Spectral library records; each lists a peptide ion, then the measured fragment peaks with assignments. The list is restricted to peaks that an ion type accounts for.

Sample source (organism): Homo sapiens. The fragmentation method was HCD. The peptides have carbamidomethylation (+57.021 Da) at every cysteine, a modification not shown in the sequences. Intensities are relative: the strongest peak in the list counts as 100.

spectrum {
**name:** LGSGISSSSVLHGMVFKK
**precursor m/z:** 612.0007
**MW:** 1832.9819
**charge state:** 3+
110.07 ... 29 immonium H
120.08 ... 15 immonium F
129.10 ... 52 y1-18
130.09 ... 19 y1-17
143.12 ... 27 a2
145.06 ... 10 internal GS
147.11 ... 28 y1
171.11 ... 39 b2
201.12 ... 9 internal IS
240.13 ... 16 b3-18
258.14 ... 20 b3
275.21 ... 9 y2
276.17 ... 14 internal FK
287.17 ... 20 a4
297.15 ... 15 b4-18
315.17 ... 24 b4
422.28 ... 13 y3
605.99 ... 9 prec-18^3
616.84 ... 11 y11^2
660.36 ... 26 y12^2
695.37 ... 9 y13-17^2
703.87 ... 100 y13^2
709.41 ... 29 y6
760.41 ... 18 y14^2
788.93 ... 23 y15^2
832.44 ... 25 y16^2
846.46 ... 31 y7
851.94 ... 9 y17-18^2
852.45 ... 11 y17-17^2
860.95 ... 36 y17^2
959.55 ... 23 y8
1145.65 ... 14 y10
1232.68 ... 11 y11
1406.73 ... 9 y13
1407.73 ... 9 y13 isotope
}
Confidence: high